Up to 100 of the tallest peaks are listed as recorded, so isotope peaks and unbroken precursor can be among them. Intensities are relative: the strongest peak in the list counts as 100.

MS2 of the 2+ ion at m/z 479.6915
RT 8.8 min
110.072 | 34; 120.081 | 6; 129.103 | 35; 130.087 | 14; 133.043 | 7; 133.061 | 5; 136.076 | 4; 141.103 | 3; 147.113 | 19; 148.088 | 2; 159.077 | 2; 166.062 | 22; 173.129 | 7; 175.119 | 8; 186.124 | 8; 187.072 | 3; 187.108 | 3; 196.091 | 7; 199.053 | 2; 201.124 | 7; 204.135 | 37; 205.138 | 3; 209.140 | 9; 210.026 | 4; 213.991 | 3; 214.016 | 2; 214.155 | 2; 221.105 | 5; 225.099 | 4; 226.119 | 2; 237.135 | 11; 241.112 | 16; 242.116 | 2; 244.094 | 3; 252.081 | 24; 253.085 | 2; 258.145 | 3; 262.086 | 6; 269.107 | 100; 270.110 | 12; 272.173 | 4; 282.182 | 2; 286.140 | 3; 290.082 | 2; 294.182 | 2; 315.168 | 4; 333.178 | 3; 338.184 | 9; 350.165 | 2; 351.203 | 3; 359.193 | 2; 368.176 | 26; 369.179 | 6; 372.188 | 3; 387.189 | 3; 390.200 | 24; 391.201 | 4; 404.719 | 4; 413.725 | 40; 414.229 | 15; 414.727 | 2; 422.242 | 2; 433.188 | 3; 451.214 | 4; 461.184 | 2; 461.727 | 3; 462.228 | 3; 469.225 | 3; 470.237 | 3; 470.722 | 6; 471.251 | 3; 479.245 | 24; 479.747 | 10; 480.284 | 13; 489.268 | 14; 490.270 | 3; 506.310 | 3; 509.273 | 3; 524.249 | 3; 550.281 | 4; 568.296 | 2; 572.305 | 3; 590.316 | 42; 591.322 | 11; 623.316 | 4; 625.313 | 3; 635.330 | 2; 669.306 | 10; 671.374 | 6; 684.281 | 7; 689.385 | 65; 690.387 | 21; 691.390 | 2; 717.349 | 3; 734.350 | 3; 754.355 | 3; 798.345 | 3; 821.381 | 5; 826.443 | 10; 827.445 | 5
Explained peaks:
- 147.113: y1 +K
- 294.182: y2 +F
- 351.203: y3 +G
- 422.242: y4 +A
- 509.273: y5 +S
- 669.306: y6 +C[+57.0215]
- 798.345: y7 +E
- 290.082: b2 +C[+57.0215]E
- 129.103: y1-H2O
- 130.087: y1-NH3
- 133.043: a1
- 262.086: a2
- 120.081: imm. F
Proposed peptides:
1) C[+57.0215]EC[+57.0215]SAGFK (90%)
Modified residues: carbamidomethylation on C1 and carbamidomethylation on C3; Molecular formula: C38H59N11O14S2; Precursor error: +0.0 ppm; Backbone bonds with an ion: 7 of 7; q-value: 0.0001; Order not shown by the fragments: none
Probably co-isolated: MHVTVGEGK, charge 2, m/z 479.25; its peaks: y2 204.135, b2 269.107, y3 333.178, b3 368.176, y4 390.200, b4 469.225, y5 489.268, b5 568.296, y6 590.316, b6 625.313, y7 689.385, b7 754.355, y8 826.443

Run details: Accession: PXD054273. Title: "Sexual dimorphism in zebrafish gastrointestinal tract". The sample is from Danio rerio. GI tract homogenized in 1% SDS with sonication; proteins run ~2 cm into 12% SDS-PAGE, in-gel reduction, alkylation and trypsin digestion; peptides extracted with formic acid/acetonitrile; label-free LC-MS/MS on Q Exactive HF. Cleaved with trypsin. Instrument: Q Exactive HF (fragmentation by HCD).